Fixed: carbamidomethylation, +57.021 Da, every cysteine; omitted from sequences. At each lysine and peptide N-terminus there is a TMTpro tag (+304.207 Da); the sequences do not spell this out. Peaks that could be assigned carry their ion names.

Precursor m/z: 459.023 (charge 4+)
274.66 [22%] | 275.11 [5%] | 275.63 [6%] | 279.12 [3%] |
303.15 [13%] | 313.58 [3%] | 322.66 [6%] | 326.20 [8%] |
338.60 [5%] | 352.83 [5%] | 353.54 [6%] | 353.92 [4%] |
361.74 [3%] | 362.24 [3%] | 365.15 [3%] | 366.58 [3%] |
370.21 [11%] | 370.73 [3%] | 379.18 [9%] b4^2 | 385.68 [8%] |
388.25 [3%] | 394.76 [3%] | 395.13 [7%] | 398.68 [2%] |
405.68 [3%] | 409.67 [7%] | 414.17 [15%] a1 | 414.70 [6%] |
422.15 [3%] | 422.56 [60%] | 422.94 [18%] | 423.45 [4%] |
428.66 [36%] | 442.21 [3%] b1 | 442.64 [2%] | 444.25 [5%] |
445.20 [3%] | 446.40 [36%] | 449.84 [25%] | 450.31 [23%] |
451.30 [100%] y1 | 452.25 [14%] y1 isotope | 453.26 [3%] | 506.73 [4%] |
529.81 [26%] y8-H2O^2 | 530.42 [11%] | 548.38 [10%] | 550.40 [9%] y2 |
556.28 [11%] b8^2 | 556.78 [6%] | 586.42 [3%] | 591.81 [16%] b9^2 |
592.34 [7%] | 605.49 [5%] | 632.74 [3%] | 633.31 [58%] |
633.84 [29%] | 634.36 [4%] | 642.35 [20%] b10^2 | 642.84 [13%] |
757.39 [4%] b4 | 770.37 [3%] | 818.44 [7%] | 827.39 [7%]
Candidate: HDSIPTGVATVK (firm, 99%)
Modifications: only the fixed ones
Calculated mass: 1832.0653 Da
Backbone bonds with an ion: 6 of 11
Protein match: Cytochrome (KY5_6932, A0A291QJF7)
Taxon: Streptomyces formicae
Order not fixed by the main ion series: D2-I4, P5-V8

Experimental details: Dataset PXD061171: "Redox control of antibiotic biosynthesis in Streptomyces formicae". Source organism: Streptomyces formicae. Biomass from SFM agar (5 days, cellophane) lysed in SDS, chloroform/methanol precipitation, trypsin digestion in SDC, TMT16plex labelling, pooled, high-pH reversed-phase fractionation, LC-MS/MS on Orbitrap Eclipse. Recorded for this sample: material: whole-cell biomass; medium: SFM agar; time: 5 days growth. Protease: trypsin. Instrument and fragmentation method: Orbitrap Eclipse, CID. Low-resolution MS/MS; allow 0.5 m/z on fragment masses.